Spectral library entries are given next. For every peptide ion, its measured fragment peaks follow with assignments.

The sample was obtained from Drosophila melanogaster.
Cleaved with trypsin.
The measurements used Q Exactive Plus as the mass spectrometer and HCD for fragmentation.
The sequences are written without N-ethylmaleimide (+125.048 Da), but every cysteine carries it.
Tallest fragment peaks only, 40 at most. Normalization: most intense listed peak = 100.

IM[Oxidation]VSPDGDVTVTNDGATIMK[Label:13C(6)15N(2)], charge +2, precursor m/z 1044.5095
175.119 = 6
180.102 = 22
185.128 = 6
244.100 = 6
244.166 = 7
261.127 = 41 <b2>
286.168 = 5 <y2>
334.143 = 6 <internal M[Oxidation]VS>
360.195 = 20 <b3>
429.218 = 7 <b4-18>
447.228 = 23 <b4>
628.358 = 10 <y6>
712.387 = 9
740.882 = 23
743.386 = 5 <y7>
745.885 = 6
750.889 = 16
767.932 = 6
776.944 = 7
821.399 = 11 <y16^2>
857.428 = 7 <y8>
864.917 = 8 <y17^2>
924.406 = 6
930.423 = 6 <b9>
958.474 = 21 <y9>
982.460 = 6
1012.506 = 5 <parent-64^2>
1019.499 = 7
1035.991 = 6 <parent-17^2>
1036.998 = 7
1046.492 = 100
1057.544 = 6 <y10>
1088.540 = 6
1158.591 = 20 <y11>
1257.668 = 8 <y12>
1352.159 = 12
1429.706 = 10 <y14>
1641.790 = 45 <y16>
1728.820 = 12 <y17>
1827.901 = 10 <y18>
P(correct): 99%

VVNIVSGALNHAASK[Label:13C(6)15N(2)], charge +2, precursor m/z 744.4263
145.097 = 4
155.082 = 6
171.149 = 9 <a2>
173.092 = 3
185.127 = 3 <internal AL>
199.144 = 9 <b2>
200.139 = 10 <internal NI-28>
228.134 = 8 <internal NI>
242.159 = 4 <y2>
302.150 = 5
313.187 = 38 <b3>
327.203 = 7 <internal VNI>
373.187 = 3
385.206 = 5
398.276 = 13 <a4>
426.271 = 24 <b4>
521.293 = 3 <y5>
525.339 = 6 <b5>
531.793 = 4 <y11^2>
601.281 = 6
635.335 = 4 <y6>
645.357 = 14 <y13^2>
649.307 = 4
657.318 = 6
657.820 = 100
714.366 = 5
735.914 = 3 <parent-17^2>
748.419 = 4 <y7>
819.456 = 4 <y8>
828.410 = 4
876.478 = 14 <y9>
942.450 = 6
963.510 = 45 <y10>
1013.489 = 9
1062.578 = 36 <y11>
1160.560 = 3
1175.661 = 6 <b12>
1217.573 = 3
1289.706 = 6 <y13>
1314.634 = 5
P(correct): 99%

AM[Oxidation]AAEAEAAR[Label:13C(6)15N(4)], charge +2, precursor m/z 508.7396
84.082 = 13
86.097 = 13
110.072 = 29
127.087 = 12
129.103 = 23
136.076 = 8
138.055 = 79
147.113 = 12
155.082 = 26 <b2-64>
166.061 = 10
175.119 = 10
185.128 = 10 <y1>
202.054 = 42
219.080 = 68 <b2>
221.129 = 39
223.156 = 14
234.124 = 8
249.124 = 8
251.151 = 32
274.188 = 33
290.117 = 33 <b3>
327.202 = 10 <y3>
360.223 = 12
394.717 = 11
452.230 = 9
456.245 = 8 <y4>
459.689 = 8
471.588 = 38
471.922 = 14
472.254 = 11
476.741 = 30 <parent-64^2>
500.738 = 10
527.282 = 27 <y5>
638.349 = 46
656.325 = 33 <y6>
707.304 = 13
727.362 = 41 <y7>
744.316 = 8
771.302 = 19
798.399 = 100 <y8>
P(correct): 99%

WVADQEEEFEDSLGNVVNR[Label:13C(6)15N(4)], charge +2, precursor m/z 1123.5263
159.092 = 17 <imm. W>
185.128 = 48 <y1>
241.133 = 19
258.160 = 74 <a2>
286.155 = 64 <b2>
299.171 = 53 <y2>
392.182 = 26
398.239 = 63 <y3>
408.270 = 22
464.333 = 21
472.220 = 20 <b4>
497.307 = 27 <y4>
521.211 = 26
611.353 = 19 <y5>
668.372 = 100 <y6>
781.456 = 29 <y7>
850.458 = 16
868.486 = 44 <y8>
983.518 = 57 <y9>
987.406 = 17 <b8>
1101.880 = 21
1112.559 = 78 <y10>
1114.534 = 24
1115.020 = 24
1116.007 = 26
1117.546 = 17
1176.496 = 18
1244.606 = 19
1259.628 = 77 <y11>
1370.666 = 17 <y12-18>
1388.676 = 45 <y12>
1517.716 = 58 <y13>
1548.766 = 18
1596.774 = 30
1612.768 = 62
1646.755 = 31 <y14>
1703.844 = 21
1757.790 = 20 <y15-17>
1889.846 = 24 <y16>
1960.878 = 56 <y17>
P(correct): 90%